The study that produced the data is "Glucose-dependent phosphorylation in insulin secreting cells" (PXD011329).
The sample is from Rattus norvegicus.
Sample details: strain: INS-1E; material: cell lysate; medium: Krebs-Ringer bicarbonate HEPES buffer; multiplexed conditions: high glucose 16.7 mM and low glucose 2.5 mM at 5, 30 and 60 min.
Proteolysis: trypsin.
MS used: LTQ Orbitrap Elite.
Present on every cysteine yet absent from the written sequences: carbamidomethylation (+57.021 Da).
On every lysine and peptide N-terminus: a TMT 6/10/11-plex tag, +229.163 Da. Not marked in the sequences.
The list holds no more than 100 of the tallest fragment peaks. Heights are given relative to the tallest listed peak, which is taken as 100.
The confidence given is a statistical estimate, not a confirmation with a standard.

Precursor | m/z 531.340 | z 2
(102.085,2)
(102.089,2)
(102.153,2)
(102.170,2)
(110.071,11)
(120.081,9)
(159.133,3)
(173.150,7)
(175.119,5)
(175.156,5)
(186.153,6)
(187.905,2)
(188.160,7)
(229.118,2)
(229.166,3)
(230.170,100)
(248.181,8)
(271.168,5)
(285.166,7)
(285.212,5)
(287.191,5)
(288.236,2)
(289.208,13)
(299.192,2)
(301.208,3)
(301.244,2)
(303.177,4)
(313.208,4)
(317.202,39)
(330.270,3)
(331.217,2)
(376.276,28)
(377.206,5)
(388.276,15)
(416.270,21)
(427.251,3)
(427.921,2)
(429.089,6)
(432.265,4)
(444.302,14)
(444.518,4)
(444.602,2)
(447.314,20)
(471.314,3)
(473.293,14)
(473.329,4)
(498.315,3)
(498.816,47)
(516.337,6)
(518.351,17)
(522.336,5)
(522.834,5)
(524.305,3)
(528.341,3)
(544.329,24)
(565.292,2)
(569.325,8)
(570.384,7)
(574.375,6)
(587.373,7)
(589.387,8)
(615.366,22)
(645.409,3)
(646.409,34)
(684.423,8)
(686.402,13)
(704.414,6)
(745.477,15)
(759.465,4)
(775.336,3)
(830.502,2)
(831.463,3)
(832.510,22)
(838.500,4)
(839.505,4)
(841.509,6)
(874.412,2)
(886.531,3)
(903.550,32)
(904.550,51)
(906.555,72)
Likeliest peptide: SVGAAAK
Conf.: 99%
Alternatives: -
Modifications: only the fixed ones
Theoretical neutral mass: 1060.6646 Da
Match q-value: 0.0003
Source protein: Heat shock 70 kDa protein 4 (Hspa4, O88600)
Position in protein: 47-53
Taxon: Rattus norvegicus
Order taken from the database: none
Annotated peaks:
230.170,intact tag
289.208,a1
317.202,b1
376.276,y1
388.276,a2
416.270,b2
447.314,y2
473.293,b3
516.337,a4
518.351,y3
522.336,parent-H2O^2
522.834,parent-H2O^2 13C
544.329,b4
587.373,a5
589.387,y4
615.366,b5
646.409,y5
686.402,b6
745.477,y6